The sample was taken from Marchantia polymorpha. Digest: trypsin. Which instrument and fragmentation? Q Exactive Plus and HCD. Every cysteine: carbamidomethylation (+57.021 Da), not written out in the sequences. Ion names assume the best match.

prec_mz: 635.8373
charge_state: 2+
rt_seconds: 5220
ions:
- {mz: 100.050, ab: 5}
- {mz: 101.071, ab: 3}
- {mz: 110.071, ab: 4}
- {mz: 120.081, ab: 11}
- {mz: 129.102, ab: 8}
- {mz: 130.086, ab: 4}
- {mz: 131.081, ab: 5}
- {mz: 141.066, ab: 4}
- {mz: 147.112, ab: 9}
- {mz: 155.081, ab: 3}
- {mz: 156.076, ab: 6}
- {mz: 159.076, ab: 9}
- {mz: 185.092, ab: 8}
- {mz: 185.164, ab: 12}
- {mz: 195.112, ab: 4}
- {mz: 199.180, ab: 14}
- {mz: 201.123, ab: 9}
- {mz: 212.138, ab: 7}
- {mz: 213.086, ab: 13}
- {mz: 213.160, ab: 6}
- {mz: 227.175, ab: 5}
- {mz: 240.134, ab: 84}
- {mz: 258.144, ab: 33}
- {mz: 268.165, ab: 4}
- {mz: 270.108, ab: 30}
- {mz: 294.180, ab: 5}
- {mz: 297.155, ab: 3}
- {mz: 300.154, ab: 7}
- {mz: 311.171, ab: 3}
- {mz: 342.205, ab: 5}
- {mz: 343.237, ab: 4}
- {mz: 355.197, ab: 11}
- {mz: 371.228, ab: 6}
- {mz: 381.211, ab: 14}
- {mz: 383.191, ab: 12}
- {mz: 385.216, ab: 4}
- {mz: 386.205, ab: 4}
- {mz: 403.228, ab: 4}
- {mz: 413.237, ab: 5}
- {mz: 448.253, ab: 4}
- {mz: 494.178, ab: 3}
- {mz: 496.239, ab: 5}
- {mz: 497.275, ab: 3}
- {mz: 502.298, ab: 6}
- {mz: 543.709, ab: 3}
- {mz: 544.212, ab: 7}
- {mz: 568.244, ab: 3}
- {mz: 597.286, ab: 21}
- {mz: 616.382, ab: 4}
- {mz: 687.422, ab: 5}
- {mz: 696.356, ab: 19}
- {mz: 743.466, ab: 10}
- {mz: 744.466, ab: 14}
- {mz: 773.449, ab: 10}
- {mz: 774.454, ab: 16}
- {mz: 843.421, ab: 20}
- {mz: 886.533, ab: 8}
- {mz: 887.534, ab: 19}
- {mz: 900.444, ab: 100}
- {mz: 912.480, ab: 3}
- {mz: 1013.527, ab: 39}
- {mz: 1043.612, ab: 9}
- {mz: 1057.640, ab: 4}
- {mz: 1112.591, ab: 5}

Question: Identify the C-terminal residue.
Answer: Lysine, symbol K.

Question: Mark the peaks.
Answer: [(900.444, "y8+"), (240.134, "b3-H2O+"), (1013.527, "y9+"), (258.144, "b3+"), (597.286, "y5+"), (843.421, "y7+"), (696.356, "y6+"), (381.211, "y3+"), (185.164, "int. VL-CO"), (120.081, "F immonium"), (147.112, "y1+"), (159.076, "b2+"), (201.123, "int. TV"), (129.102, "y1-H2O+"), (371.228, "b4+"), (213.160, "int. VL"), (294.180, "y2+"), (131.081, "a2+"), (1112.591, "y10+"), (496.239, "y4+"), (141.066, "b2-H2O+"), (130.086, "y1-NH3+")]

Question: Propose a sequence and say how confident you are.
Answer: GTVLGFVTDSFK
Posterior probability: 99%